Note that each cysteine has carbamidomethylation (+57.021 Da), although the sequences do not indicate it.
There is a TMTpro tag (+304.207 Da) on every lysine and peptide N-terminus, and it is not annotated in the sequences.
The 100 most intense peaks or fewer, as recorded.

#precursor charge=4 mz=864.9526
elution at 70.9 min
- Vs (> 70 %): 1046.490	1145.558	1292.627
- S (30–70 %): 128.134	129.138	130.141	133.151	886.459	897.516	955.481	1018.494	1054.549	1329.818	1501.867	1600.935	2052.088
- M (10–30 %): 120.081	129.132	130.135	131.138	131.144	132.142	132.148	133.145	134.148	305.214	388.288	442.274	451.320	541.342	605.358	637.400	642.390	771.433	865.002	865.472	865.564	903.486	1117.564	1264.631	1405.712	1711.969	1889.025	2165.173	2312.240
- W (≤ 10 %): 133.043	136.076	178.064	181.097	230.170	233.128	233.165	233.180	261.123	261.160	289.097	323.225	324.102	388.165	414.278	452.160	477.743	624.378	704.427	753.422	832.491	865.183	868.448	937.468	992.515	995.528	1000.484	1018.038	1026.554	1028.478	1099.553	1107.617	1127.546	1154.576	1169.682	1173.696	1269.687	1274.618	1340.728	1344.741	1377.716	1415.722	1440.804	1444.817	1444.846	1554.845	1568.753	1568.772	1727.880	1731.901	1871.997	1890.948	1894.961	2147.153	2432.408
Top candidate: HVTEDCVFIYCQVGDKPYWK
Confidence: 99%
Close rivals: none close
Modified residues: only the fixed ones
Error: -0.4 ppm
Matched intensity: 81%
Bond coverage: 17 of 19
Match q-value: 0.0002
Precursor neutral mass: 3455.781 Da
Order taken from the database: C11-Q12, P17-Y18
Fragment assignments: 451.320 [y1], 637.400 [y2], 897.516 [y4], 1329.818 [y5], 1444.846 [y6], 1501.867 [y7], 1600.935 [y8], 1889.025 [y10], 2052.088 [y11], 1026.554 [y11^2+], 2165.173 [y12], 2312.240 [y13], 442.274 [b1], 541.342 [b2], 642.390 [b3], 771.433 [b4], 886.459 [b5], 1046.490 [b6], 1145.558 [b7], 1292.627 [b8], 1405.712 [b9], 1568.772 [b10], 1711.969 [y9-NH3], 1871.997 [y10-NH3], 1018.038 [y11-NH3^2+], 2147.153 [y12-H2O], 624.378 [b3-H2O], 753.422 [b4-H2O], 868.448 [b5-H2O], 1028.478 [b6-H2O], 1127.546 [b7-H2O], 1274.618 [b8-H2O], 414.278 [a1], 1018.494 [a6], 1117.564 [a7], 1264.631 [a8], 1377.716 [a9], 233.128 [internal-PY-CO], 233.165 [internal-FI-CO], 261.123 [internal-PY], 261.160 [internal-FI], 289.097 [internal-CQ], 324.102 [internal-YC], 388.165 [internal-CQV], 452.160 [internal-YCQ], 605.358 [internal-GDK], 704.427 [internal-VGDK], 120.081 [immonium F], 133.043 [immonium C(cam)], 136.076 [immonium Y], 305.214 [tag ion], 128.134 [reporter], 129.132 [reporter], 129.138 [reporter], 130.135 [reporter], 130.141 [reporter], 131.138 [reporter], 131.144 [reporter], 132.142 [reporter], 132.148 [reporter], 133.145 [reporter], 133.151 [reporter], 134.148 [reporter]

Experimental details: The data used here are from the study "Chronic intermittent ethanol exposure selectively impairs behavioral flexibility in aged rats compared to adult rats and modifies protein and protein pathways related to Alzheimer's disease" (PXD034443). The sample was obtained from Rattus norvegicus. Conditions of this sample: material: hippocampus; time: aged (70 weeks old at start); tmt mix: ethanol gavage and water gavage rats; fraction: 7. The enzyme used for digestion was trypsin. MS used: Q Exactive HF.